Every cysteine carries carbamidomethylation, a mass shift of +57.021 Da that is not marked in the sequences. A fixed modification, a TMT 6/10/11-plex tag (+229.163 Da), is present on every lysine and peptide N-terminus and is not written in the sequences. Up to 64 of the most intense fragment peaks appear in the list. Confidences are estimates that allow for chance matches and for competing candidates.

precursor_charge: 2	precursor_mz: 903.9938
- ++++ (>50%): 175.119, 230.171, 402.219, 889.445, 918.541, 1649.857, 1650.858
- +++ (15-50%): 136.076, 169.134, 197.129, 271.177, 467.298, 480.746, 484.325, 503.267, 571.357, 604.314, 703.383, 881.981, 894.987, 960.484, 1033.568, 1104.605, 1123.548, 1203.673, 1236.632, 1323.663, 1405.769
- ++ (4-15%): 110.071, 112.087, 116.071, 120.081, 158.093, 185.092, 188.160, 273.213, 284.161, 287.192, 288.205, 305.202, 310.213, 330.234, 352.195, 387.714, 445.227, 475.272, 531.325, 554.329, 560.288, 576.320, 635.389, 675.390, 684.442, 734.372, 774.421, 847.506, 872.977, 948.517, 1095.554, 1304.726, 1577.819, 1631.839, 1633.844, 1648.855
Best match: GDTTVADAYLSPVLR
Confidence: very high, 99%
Modified residues: only the fixed ones
Monoisotopic mass: 1805.9726 Da
Mass error: +0.2 ppm
Intensity explained: 75%
Bonds covered: 13 of 14
Annotated peaks: 112.087 [imm R-NH3]; 136.076 [imm Y]; 158.093 [y1-NH3]; 169.134 [internal PV-CO]; 175.119 [y1]; 185.092 [internal SP]; 197.129 [internal PV]; 230.171 [tag ion]; 271.177 [y2-NH3]; 284.161 [internal SPV]; 287.192 [b1]; 288.205 [y2]; 310.213 [internal PVL]; 402.219 [b2]; 467.298 [y4-NH3]; 475.272 [a3]; 484.325 [y4]; 503.267 [b3]; 554.329 [y5-NH3]; 571.357 [y5]; 576.320 [a4]; 604.314 [b4]; 675.390 [a5]; 684.442 [y6]; 703.383 [b5]; 774.421 [b6]; 847.506 [y7]; 889.445 [b7]; 894.987 [parent-H2O^2]; 918.541 [y8]; 960.484 [b8]; 1033.568 [y9]; 1095.554 [a9]; 1104.605 [y10]; 1123.548 [b9]; 1203.673 [y11]; 1236.632 [b10]; 1304.726 [y12]; 1323.663 [b11]; 1405.769 [y13]

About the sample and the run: The origin of the sample is Synechococcus elongatus PCC 7942 = FACHB-805. Experimental condition: strain: PCC 7942; time: dawn; extract: insoluble pellet fraction. Protease for the digest: trypsin. Run on Orbitrap Fusion Lumos, fragmented with HCD.